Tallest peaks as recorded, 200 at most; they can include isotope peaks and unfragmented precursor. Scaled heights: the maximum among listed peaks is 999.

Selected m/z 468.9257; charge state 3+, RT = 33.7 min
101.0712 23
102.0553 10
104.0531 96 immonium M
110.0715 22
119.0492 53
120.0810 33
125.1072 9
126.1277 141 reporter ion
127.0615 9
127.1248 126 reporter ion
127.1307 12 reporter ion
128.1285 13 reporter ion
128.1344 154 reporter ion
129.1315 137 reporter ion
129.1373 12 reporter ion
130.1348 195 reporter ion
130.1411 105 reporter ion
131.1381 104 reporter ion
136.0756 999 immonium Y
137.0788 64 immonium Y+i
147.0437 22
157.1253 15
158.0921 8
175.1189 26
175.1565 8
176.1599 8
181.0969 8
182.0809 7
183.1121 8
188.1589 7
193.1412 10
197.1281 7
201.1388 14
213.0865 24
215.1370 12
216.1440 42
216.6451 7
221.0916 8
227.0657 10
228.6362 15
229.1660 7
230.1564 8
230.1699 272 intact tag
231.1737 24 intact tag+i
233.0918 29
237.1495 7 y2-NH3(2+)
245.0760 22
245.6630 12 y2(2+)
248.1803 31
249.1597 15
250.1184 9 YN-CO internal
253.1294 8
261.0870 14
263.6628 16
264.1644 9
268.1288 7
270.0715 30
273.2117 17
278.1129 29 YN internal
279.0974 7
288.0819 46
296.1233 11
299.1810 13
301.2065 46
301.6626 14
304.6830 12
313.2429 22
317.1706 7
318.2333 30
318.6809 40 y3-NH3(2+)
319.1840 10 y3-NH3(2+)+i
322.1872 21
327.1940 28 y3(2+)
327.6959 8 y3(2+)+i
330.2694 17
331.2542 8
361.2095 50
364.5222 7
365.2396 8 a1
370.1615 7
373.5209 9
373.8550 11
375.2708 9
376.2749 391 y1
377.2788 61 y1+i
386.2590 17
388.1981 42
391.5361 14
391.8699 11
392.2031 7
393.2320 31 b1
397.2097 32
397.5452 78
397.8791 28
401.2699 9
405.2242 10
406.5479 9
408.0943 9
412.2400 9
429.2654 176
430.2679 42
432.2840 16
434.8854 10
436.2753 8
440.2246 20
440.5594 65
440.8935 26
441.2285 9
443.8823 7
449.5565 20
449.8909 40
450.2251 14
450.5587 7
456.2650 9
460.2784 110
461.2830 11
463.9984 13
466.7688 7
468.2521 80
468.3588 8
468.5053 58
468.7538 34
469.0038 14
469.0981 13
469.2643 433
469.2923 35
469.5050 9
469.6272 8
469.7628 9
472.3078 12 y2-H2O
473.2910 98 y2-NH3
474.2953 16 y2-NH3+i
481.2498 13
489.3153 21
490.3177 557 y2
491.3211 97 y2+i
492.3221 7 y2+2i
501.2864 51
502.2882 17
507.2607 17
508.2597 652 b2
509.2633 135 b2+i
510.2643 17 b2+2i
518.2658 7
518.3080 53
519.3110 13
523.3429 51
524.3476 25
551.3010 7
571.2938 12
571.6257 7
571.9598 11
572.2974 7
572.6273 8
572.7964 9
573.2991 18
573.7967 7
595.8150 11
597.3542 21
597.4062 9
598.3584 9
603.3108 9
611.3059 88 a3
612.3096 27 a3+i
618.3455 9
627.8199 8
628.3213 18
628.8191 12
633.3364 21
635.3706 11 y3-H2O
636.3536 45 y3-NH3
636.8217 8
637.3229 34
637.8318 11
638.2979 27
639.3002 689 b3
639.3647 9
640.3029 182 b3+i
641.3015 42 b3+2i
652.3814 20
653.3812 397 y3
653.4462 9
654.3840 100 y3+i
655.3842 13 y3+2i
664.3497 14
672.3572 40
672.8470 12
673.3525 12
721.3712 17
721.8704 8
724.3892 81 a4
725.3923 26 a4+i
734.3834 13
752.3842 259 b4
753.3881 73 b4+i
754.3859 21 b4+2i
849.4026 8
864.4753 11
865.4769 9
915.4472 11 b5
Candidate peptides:
1. [TMT6plex]-YDMIYNK[TMT6plex], probability 99%
Modified residues: a TMT 6/10/11-plex tag on the N-terminus and a TMT 6/10/11-plex tag on K7
Calculated mass: 1403.7525 Da
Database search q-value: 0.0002
Source protein: Amino acid ABC transporter substrate-binding protein (DQK91_19230, A0A6P1ZBH2)
Order not fixed by the main ion series: none

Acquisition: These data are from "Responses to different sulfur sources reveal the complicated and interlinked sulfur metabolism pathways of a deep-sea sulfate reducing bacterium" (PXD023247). The origin of the sample is Oceanidesulfovibrio marinus. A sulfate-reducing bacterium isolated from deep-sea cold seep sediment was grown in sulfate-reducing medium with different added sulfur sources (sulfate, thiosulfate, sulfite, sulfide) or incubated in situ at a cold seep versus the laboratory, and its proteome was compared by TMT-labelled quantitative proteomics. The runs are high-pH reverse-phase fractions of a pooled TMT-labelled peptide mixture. Conditions of this sample: run type: fraction series; strain: CS1; material: cells. The proteins had been digested by trypsin. Recorded with HCD fragmentation (instrument: Q Exactive Plus).